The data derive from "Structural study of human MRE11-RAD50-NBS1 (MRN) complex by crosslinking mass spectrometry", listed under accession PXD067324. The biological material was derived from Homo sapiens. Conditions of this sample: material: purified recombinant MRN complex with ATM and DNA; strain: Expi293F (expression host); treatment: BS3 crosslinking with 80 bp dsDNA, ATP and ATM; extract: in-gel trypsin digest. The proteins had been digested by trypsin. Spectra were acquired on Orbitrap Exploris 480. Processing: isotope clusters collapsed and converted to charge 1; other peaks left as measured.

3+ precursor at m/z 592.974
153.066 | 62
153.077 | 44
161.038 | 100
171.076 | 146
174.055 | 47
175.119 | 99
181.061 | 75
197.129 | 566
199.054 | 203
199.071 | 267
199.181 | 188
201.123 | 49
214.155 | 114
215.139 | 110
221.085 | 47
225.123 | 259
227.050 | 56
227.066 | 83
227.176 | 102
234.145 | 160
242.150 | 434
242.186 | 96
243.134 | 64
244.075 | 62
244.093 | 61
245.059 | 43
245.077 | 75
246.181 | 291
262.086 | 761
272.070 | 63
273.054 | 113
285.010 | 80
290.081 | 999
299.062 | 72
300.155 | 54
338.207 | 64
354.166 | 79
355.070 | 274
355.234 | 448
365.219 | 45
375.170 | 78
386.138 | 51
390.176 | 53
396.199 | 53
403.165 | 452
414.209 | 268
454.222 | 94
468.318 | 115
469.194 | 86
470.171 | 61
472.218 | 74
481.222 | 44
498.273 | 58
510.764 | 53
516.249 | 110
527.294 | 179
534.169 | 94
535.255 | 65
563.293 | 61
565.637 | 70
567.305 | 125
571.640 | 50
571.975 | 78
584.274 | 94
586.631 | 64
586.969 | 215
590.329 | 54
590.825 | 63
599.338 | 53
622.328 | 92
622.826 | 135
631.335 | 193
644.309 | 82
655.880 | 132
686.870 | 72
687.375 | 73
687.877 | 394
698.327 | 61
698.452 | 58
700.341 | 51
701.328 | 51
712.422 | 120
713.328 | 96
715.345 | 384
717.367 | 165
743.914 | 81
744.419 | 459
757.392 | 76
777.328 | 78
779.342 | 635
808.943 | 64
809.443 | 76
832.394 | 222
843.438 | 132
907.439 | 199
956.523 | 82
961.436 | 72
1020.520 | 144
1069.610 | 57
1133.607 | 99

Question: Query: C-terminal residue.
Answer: Lysine, written K.

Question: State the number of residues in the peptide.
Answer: A total of 14 residues.

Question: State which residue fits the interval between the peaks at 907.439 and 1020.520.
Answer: Observed difference: 113.081. Matching residue: leucine or isoleucine (L/I). Residue mass: 113.084.

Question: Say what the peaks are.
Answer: b2 = 290.081 | a2 = 262.086 | y6 = 779.342 | y12++ = 744.419 | b3 = 403.165 | int ILQ = 355.234 | int LQ = 242.150 | y11++ = 687.877 | y6-CH4SO = 715.345 | y2 = 246.181 | int EI-H2O = 225.123 | prec-H2O+++ = 586.969 | y7 = 907.439 | y10++ = 631.335 | int IL-CO = 199.181 | y8 = 1020.520 | y10-NH3++ = 622.826 | y7-CH4SO = 843.438 | y11-CH4SO++ = 655.880 | y9++ = 567.305 | y12-CH4SO++ = 712.422 | int ILQL = 468.318 | int LQ-CO = 214.155 | b4 = 516.249 | int EI-CO = 215.139 | int IL = 227.176 | y9 = 1133.607 | int LK = 242.186 | int PM[Oxidation]C[Carbamidomethyl]E = 534.169 | y7++ = 454.222 | y10-H2O++ = 622.328 | y8-CH4SO = 956.523 | b5 = 644.309 | prec-CH4SO+++ iso1 = 571.975 | a3 = 375.170 | y13++ iso1 = 809.443 | b6 = 757.392 | y4 = 535.255 | int EI = 243.134 | y13++ = 808.943 | b2-H2O = 272.070 | y9-CH4SO = 1069.610 | y6++ = 390.176 | y8++ = 510.764 | y10-CH4SO++ = 599.338 | prec-CH4SO+++ = 571.640

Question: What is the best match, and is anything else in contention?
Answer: C[Carbamidomethyl]EILQLLKPM[Oxidation]C[Carbamidomethyl]EVK
Match probability: 0.99
Not ruled out: none

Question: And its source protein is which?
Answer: Serine-protein kinase ATM (ATM, Q13315), residues 1821 to 1834.